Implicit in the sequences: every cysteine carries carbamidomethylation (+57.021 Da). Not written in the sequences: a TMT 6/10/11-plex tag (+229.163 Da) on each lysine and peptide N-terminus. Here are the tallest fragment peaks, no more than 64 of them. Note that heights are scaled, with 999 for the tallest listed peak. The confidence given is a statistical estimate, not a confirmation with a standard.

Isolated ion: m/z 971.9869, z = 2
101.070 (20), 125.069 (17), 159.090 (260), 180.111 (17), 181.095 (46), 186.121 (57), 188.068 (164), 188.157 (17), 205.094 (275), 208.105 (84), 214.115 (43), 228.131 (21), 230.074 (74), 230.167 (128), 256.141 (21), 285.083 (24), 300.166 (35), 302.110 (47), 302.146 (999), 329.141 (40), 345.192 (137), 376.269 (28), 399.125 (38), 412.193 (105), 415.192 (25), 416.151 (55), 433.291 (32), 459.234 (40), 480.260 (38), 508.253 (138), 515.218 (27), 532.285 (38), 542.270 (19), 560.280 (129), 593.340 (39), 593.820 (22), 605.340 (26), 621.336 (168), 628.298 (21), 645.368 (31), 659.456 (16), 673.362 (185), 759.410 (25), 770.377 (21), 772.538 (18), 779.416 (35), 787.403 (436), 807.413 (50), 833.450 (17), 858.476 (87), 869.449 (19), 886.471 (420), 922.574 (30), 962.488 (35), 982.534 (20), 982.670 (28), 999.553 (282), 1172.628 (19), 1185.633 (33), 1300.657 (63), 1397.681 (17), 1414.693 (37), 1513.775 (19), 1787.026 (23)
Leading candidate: DNTINVLWDNVQPW
ID confidence: highly likely
Formula: C86[13C]4H132N21[15N]O26 | Precursor error: -10.0 ppm | Backbone bonds with an ion: 13 of 13 | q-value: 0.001 | Protein match: Metalloendopeptidase (NEMVEDRAFT_v1g98917, A7RZN5) | Protein positions: 94-107 | Organism: Nematostella vectensis | Specificity: one end was not made by the enzyme
Interpreted peaks:
y2+: 302.15
b5+: 787.40
b6+: 886.47
b7+: 999.55
y1+: 205.09
immonium W: 159.09
b4+: 673.36
b1+: 345.19
b3+: 560.28
tag ion: 230.17
y3-H2O+: 412.19
a6+: 858.48
internal-DN: 230.07
b9+: 1300.66
internal-NV-CO: 186.12
internal-WDN: 416.15
internal-WD: 302.11
internal-NV: 214.12
internal-DNV: 329.14
b2+: 459.23
a3+: 532.29
b10+: 1414.69
internal-LW: 300.17
b8+: 1185.63
a4+: 645.37
internal-WDNV: 515.22
internal-LWD: 415.19
a5+: 759.41
internal-IN: 228.13
b5-NH3+: 770.38
b7-NH3+: 982.53
immonium Q: 101.07
b11+: 1513.78
b3-H2O+: 542.27
b6-NH3+: 869.45
b10-NH3+: 1397.68

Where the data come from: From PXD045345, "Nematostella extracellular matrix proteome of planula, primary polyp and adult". The sample was obtained from Nematostella vectensis. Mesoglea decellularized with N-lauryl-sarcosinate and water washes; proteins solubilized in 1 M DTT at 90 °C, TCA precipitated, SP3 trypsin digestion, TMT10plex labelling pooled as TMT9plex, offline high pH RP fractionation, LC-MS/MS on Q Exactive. The sample: material: decellularized mesoglea (extracellular matrix). Digested with trypsin. Data were collected on Q Exactive.